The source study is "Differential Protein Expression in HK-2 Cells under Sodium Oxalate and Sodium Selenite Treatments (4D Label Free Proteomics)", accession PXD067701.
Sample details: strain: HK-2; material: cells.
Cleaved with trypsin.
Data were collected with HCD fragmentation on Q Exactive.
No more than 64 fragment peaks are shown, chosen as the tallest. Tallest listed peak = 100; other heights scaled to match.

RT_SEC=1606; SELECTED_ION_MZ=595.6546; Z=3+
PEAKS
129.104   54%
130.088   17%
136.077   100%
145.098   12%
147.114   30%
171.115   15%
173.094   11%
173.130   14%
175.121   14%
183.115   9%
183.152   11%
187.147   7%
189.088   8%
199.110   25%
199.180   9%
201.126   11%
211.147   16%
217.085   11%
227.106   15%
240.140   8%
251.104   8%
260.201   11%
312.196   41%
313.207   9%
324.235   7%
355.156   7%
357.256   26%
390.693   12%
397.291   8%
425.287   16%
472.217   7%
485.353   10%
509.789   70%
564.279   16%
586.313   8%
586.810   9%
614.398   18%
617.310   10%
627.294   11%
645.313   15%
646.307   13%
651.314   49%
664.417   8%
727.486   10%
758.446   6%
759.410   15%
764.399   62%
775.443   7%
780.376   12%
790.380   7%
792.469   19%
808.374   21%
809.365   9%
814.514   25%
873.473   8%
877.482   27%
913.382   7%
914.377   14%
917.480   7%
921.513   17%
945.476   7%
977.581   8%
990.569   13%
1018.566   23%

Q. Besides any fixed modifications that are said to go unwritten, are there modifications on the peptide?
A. No reportable modification.

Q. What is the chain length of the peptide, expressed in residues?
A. Its length is 15 residues.

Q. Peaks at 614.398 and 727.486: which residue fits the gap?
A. Subtraction gives 113.088, which matches the residue mass of leucine or isoleucine (L/I) (113.084).

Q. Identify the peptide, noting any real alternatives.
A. GSYHSLYYSIEKPLK, 0.99

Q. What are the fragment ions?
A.
147.11 y1 +K
260.20 y2 +L
357.26 y3 +P
485.35 y4 +K
614.40 y5 +E
727.49 y6 +I
814.51 y7 +S
977.58 y8 +Y
645.31 b6
808.37 b7 +Y
129.10 y1-H2O
130.09 y1-NH3
627.29 b6-H2O
617.31 a6
780.38 a7
136.08 Y immonium

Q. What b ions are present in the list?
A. b6 and b7.

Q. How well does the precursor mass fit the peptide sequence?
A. The theoretical value, m/z 595.6454, yields a relative error of +15.4 ppm.

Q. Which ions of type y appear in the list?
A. y1, y2, y3, y4, y5, y6, y7 and y8.